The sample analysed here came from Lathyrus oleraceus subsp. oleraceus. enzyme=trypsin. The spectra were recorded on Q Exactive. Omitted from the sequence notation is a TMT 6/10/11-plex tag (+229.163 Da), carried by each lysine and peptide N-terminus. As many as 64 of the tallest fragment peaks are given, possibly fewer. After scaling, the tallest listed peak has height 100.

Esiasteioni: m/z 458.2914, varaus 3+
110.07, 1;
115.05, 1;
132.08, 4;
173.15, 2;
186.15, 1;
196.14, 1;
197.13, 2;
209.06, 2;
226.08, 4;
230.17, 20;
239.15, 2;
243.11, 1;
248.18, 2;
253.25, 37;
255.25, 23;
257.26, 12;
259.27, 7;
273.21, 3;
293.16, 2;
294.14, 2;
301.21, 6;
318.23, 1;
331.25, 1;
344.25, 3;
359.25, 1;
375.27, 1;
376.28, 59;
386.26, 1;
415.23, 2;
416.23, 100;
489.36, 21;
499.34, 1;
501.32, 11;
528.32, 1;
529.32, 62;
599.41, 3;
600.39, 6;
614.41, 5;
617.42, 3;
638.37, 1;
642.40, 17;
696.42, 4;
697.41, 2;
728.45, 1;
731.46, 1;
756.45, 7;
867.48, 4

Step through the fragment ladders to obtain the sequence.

Precursor record: m/z 458.2914 | charge 3+ | neutral mass 1371.852 Da.

Reading from the C-terminal end, the y series starts at water plus a proton (19.018):
y1 376.28: +357.26 = K(+229.16)
y2 489.36: +113.08 = L/I
y3 617.42: +128.06 = Q
y4 731.46: +114.04 = N
Gap from the last y ion to MH+: 641.40 = unidentified residues

Reading the b ions from the N-terminus, with a proton (1.007) as the start:
b1 301.21: +300.20 = A with the terminal +229.16
b2 416.23: +115.02 = D
b3 529.32: +113.09 = L/I
b4 642.40: +113.08 = L/I
b5 756.45: +114.05 = N
From the last b ion to the whole peptide (MH+, less water): 598.40 = unidentified residues

Match: ADLLNQLK, calculated mass 1371.849 Da. Caveat: nothing in these steps tells L from I.

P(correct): 99%
Assignments:
230.17 whole tag
243.11 internal NQ
273.21 a1
301.21 b1
359.25 y1-NH3
376.28 y1
416.23 b2
489.36 y2
501.32 a3
528.32 y7-NH3^2
529.32 b3
599.41 y3-H2O
600.39 y3-NH3
614.41 a4
617.42 y3
642.40 b4
728.45 a5
731.46 y4
756.45 b5
867.48 b6-NH3